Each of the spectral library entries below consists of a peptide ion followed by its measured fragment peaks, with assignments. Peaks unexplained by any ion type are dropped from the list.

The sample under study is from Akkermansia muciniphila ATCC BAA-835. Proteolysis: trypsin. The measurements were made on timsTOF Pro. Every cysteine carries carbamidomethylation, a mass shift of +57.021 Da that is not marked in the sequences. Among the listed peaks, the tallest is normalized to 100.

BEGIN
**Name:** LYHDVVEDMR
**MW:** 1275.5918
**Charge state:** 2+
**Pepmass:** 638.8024
1276.594  100 precursor
500.728  27 y8^2
863.389  9 y7
748.365  9 y6
582.258  8 y9^2
630.298  6 precursor-NH3^2
306.158  5 y2
529.236  5 b4
649.288  4 y5
550.222  4 y4
1000.440  3 y8
414.206  3 b3
289.136  2 y2-NH3
249.158  2 a2
730.369  2 y6-H2O
628.316  1 b5
END
Probability correct: 0.99

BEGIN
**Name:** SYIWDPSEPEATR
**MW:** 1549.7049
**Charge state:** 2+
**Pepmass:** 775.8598
1550.712  100 precursor
886.425  52 y8
1001.453  30 y9
1187.538  29 y10
415.200  19 int(IWD)
573.299  17 y5
364.190  17 b3
665.290  14 b5
251.104  13 b2
702.337  8 y6
550.265  7 b4
223.109  7 a2
651.312  7 y11^2+i
766.859  6 precursor-H2O^2
522.267  6 a4
650.815  5 y11^2
END
Probability correct: 0.99

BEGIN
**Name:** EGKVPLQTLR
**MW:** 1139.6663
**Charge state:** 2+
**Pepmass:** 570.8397
727.443  100 y6
1140.669  53 precursor
414.234  24 b4
826.512  13 y7
396.226  11 b4-H2O
315.165  8 b3
1011.629  6 y9
630.391  5 y5
954.606  5 y8
297.157  3 b3-H2O
517.304  3 y4
386.240  3 a4
389.246  1 y3
339.204  1 int(PLQ)
END
Probability correct: 0.99